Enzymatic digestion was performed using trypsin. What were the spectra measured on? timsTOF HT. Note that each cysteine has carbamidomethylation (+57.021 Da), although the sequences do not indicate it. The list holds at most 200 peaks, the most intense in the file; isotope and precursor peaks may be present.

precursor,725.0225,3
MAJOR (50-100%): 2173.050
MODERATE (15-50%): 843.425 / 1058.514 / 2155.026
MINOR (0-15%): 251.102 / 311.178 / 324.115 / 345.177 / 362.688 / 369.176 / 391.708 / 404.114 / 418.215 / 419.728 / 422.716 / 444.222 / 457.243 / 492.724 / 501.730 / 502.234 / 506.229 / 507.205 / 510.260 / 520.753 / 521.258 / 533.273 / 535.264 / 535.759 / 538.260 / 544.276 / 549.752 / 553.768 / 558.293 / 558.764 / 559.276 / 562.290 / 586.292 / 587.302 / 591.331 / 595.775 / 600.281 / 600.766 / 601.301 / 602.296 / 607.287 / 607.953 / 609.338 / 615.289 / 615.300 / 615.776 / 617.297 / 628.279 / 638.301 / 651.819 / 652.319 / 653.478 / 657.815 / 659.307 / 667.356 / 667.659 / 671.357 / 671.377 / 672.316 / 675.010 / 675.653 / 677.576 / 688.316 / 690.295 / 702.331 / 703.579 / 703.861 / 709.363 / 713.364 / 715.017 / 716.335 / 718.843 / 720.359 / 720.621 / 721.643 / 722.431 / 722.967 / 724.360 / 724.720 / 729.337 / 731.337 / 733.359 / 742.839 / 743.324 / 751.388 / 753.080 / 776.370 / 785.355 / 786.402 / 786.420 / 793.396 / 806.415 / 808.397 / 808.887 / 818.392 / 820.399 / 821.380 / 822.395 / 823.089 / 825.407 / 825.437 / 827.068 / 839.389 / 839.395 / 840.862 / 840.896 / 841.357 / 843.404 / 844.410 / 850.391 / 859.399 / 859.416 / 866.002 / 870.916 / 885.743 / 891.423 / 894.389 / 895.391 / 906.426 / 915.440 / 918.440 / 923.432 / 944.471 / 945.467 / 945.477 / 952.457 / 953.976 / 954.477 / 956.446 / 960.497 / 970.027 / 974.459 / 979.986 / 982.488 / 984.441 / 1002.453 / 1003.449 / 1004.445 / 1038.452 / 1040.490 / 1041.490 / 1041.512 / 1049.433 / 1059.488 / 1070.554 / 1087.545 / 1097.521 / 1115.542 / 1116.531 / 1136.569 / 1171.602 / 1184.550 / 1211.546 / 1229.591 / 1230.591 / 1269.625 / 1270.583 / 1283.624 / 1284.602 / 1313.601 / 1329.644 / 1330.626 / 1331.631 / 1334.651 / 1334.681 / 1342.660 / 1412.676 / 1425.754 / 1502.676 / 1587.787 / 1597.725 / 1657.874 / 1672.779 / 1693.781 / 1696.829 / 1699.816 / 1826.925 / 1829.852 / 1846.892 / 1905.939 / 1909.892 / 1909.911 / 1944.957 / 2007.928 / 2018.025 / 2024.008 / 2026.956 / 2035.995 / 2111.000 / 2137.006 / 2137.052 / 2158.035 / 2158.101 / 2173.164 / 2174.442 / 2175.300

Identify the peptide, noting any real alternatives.
HETKLDDYLNTGDLTFYK (99%)

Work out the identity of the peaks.
b6++ at 362.688, y3+ at 457.243, b8-H2O++ at 492.724, b8++ at 501.730, b8++ M+1 at 502.234, internal LDDY at 507.205, y9-H2O++ at 520.753, b9-NH3++ at 549.752, y4+ at 558.293, b5-H2O+ at 591.331, b5+ at 609.338, b10++ at 615.289, y5+ at 671.377, y12-H2O++ at 716.335, b13-H2O++ at 742.839, b13-NH3++ at 743.324, y6+ at 786.402, b7-H2O+ at 821.380, y7-H2O+ at 825.407, b7+ at 839.389, y14++ at 839.395, y7+ at 843.425, b15-NH3++ at 850.391, b16-H2O++ at 923.432, y8+ at 944.471, y8+ M+1 at 945.467, y8+ M+1 at 945.477, y16++ at 953.976, y16++ M+1 at 954.477, a8+ at 974.459, b8-H2O+ at 984.441, b8+ at 1002.453, b8+ M+1 at 1003.449, b8+ M+2 at 1004.445, y9+ at 1058.514, a9+ at 1087.545, b9-H2O+ at 1097.521, b9+ at 1115.542, y10+ at 1171.602, b10+ at 1229.591, b10+ M+1 at 1230.591, b11-NH3+ at 1313.601, b11+ at 1330.626, b11+ M+1 at 1331.631, y11+ at 1334.651, b13+ at 1502.676, b17+ at 2026.956, y17+ at 2035.995, precursor+ at 2173.050

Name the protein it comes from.
Tail-specific protease (D1632_02190, A0A3M7LF46), residues 88 to 105 (shared; other genes: 1).